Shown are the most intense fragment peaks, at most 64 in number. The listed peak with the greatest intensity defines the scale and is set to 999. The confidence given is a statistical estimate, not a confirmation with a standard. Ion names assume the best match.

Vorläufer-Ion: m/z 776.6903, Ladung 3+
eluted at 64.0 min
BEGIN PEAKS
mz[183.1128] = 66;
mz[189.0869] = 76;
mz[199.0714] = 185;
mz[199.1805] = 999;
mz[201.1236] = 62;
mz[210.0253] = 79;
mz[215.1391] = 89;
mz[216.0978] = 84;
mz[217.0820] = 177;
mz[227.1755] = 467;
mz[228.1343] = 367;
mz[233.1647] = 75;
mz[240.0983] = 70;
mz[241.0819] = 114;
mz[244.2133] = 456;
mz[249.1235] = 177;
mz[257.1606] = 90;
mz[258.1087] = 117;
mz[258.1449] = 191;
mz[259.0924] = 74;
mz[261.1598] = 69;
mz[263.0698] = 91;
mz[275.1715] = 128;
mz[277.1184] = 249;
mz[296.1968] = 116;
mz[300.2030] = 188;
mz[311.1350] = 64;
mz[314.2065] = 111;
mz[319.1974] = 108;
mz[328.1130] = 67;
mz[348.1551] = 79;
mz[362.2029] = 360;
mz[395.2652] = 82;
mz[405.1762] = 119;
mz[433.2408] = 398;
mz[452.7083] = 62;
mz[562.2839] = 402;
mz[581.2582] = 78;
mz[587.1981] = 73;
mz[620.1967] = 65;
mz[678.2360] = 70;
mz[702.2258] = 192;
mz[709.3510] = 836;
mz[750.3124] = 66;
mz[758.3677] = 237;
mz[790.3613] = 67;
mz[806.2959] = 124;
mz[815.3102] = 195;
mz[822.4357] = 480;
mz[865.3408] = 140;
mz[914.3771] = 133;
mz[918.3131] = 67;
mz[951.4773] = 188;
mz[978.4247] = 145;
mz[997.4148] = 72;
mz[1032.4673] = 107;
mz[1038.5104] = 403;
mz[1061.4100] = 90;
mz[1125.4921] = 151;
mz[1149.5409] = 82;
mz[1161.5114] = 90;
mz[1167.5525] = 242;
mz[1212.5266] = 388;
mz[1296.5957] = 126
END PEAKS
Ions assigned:
mz,ion
275.1715,y2 +QK
362.2029,y3 +S
433.2408,y4 +A
562.2839,y5 +E
709.3510,y6 +F
822.4357,y7 +L
951.4773,y8 +E
1038.5104,y9 +S
1167.5525,y10 +E
1296.5957,y11 +E
227.1755,b2 +II
314.2065,b3 +S
790.3613,b7
1032.4673,b9 +NQ
1161.5114,b10 +E
257.1606,y2-H2O
258.1449,y2-NH3
1149.5409,y10-H2O
296.1968,b3-H2O
395.2652,b4-H2O
199.1805,a2
183.1128,IS-H2O internal
189.0869,ES-CO internal
199.0714,ES-H2O internal
201.1236,IS internal
216.0978,SQ internal
217.0820,ES internal
233.1647,LF-CO internal
240.0983,QE-H2O internal
241.0819,EE-H2O internal
249.1235,FE-CO internal
258.1087,QE internal
259.0924,EE internal
261.1598,LF internal
263.0698,DM(ox) internal
277.1184,FE internal
348.1551,FEA internal
Hits:
1. IISVDM(ox)DNQEESELFEASQK - 99%
PTMs: oxidation on M6; Molecular formula: C97H154N24O40S; Intensity explained: 67%; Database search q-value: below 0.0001; Protein's organism: Entamoeba histolytica; Precursor neutral mass: 2327.049 Da; Order not shown by the fragments: V4-D7, N8-Q9, Q19-K20
Apparently also in the isolation window: GVAISFIDTEEDEK (2+), giving b3 228.1343, y6 750.3124, y7 865.3408, y8 978.4247, y9 1125.4921, y10 1212.5266

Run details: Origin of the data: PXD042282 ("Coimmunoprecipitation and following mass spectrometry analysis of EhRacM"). organism=Entamoeba histolytica HM-1:IMSS. Sample details: strain: HM-1:IMSS; material: trophozoites; genotype: empty vector (pEhEx-HA mock); treatment: DSP crosslinking; medium: BIS medium; extract: anti-HA co-immunoprecipitation eluate. enzyme=trypsin. Data were collected on Orbitrap Fusion Lumos.